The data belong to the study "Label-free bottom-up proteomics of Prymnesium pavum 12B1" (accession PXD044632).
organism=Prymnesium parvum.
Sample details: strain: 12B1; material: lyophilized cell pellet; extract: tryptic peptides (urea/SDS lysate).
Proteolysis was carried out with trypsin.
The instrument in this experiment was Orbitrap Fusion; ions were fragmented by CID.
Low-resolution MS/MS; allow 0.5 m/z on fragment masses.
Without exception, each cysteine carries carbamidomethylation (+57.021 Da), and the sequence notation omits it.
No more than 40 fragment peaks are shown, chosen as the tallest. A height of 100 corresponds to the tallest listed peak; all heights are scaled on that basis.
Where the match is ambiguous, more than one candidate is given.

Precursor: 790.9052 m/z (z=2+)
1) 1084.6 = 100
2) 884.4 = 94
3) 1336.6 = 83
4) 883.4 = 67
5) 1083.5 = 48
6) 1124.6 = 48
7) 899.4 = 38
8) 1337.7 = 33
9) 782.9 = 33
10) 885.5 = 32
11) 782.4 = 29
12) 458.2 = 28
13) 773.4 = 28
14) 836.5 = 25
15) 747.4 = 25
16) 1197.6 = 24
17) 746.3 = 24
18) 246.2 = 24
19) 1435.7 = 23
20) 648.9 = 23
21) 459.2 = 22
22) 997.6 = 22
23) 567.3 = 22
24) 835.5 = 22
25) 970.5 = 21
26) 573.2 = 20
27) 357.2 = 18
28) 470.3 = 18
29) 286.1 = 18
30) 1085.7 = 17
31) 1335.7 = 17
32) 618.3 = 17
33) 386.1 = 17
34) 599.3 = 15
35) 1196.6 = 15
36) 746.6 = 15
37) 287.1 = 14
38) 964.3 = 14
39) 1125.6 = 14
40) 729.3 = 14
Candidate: LGDVISIHQCPDVK
Match probability: 99%
Modified residues: only the fixed ones
Formula: C68H113N19O22S
Precursor mass error: -4.4 ppm
Intensity explained: 34%
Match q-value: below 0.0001
Source protein: Cell division cycle protein 48 (AB1Y20_016926, A0AB34ICJ4)
Position in protein: 70-83
Order not fixed by the main ion series: L1-D3, S6-I7, P11-D12, V13-K14
Marked peaks: {"y2": 246.2, "y4": 458.2, "y5": 618.3, "y6": 746.3, "y7": 883.4, "y9": 1083.5, "y10": 1196.6, "y10²⁺": 599.3, "b3": 286.1, "b8": 835.5, "b12": 1335.7, "y6-NH3": 729.3, "b6-H2O": 567.3, "a4": 357.2, "a5": 470.3, "precursor-NH3²⁺": 782.9}